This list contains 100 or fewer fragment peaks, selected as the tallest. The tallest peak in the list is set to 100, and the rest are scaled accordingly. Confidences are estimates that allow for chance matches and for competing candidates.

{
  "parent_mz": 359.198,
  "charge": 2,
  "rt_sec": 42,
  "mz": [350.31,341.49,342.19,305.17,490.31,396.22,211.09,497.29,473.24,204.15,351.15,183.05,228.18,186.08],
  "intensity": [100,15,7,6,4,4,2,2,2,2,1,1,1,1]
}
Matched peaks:
ion	m/z
y3	305.17
y5	490.31
b4-NH3	396.22
parent-H2O 2+	350.31
Best match: QVGQTGK
Posterior probability: 99%
Elemental formula: C29H52N10O11
Theoretical neutral mass: 716.3817 Da
Intensity explained: 77%
Source protein: Electron transfer flavoprotein subunit alpha (etfA3, Q18AQ5)
Observed mass: 716.381 Da
Residues whose order the peaks leave open: Q1-V2, G3-Q4, T5-K7

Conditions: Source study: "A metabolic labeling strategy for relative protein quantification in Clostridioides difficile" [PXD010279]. Source species: Clostridioides difficile 630. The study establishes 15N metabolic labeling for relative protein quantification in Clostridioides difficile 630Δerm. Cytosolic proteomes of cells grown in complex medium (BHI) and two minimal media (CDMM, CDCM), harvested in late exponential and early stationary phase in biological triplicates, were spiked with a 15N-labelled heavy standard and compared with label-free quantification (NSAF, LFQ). Experimental condition: strain: 630Δerm; material: cells; extract: cytosolic protein fraction; medium: brain heart infusion (BHI) complex medium; time: late exponential phase; internal standard: 15N-labelled cells grown on 15N-CDCM. Proteolytic enzyme: trypsin. Instrument and fragmentation method: LTQ Orbitrap Velos, CID. Fragments were measured at unit resolution, so match them within 0.5 m/z.